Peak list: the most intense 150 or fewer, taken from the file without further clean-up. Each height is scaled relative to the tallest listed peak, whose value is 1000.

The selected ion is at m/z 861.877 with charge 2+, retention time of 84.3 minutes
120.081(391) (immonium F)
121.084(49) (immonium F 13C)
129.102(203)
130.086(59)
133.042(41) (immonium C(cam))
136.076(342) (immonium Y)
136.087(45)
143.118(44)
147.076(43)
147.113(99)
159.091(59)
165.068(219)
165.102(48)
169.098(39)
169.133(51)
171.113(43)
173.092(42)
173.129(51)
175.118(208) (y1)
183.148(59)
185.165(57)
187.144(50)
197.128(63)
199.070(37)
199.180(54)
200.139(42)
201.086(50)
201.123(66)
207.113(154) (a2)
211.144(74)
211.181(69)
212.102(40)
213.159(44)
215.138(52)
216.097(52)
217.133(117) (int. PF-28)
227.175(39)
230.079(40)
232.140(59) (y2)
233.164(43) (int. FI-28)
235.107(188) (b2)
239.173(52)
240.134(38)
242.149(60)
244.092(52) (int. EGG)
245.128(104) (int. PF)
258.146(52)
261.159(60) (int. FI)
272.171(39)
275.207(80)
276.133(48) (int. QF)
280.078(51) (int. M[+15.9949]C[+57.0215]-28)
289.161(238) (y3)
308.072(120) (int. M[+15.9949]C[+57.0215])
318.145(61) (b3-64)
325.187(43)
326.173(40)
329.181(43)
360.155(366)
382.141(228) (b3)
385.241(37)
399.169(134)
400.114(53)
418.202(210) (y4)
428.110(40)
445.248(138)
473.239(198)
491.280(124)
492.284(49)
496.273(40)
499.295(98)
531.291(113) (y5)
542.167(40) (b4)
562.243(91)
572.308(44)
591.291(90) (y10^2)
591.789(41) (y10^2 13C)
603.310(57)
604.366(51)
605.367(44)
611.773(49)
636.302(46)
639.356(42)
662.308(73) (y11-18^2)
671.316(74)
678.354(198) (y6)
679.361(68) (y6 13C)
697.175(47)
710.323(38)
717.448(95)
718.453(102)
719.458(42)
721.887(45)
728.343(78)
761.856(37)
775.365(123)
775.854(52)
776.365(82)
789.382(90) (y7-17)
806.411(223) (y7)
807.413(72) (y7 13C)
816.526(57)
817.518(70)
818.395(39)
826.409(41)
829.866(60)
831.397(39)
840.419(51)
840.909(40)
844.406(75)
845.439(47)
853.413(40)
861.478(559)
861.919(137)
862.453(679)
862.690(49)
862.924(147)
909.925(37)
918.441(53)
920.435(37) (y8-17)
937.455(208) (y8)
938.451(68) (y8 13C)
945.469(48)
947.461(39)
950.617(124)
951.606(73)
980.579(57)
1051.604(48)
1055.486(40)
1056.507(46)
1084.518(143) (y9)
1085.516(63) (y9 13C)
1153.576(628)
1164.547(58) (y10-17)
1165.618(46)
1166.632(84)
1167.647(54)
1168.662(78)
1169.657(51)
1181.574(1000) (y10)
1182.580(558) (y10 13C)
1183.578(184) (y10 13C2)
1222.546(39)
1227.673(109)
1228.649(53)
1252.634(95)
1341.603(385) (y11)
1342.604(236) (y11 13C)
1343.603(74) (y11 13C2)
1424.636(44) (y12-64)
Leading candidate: AYM[+15.9949]C[+57.0215]PFMQFIEGGR
How sure: near certain
Other possibilities: -
Chemical formula: C76H111N19O21S3 | Measured neutral mass: 1721.739 Da

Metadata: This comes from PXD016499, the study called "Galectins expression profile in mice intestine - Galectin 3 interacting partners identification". organism=Mus musculus. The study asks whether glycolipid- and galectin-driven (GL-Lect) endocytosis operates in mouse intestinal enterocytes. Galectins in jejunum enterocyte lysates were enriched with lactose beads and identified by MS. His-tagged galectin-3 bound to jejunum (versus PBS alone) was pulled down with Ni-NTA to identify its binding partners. Cleavage enzyme: trypsin. Fragmentation technique: HCD.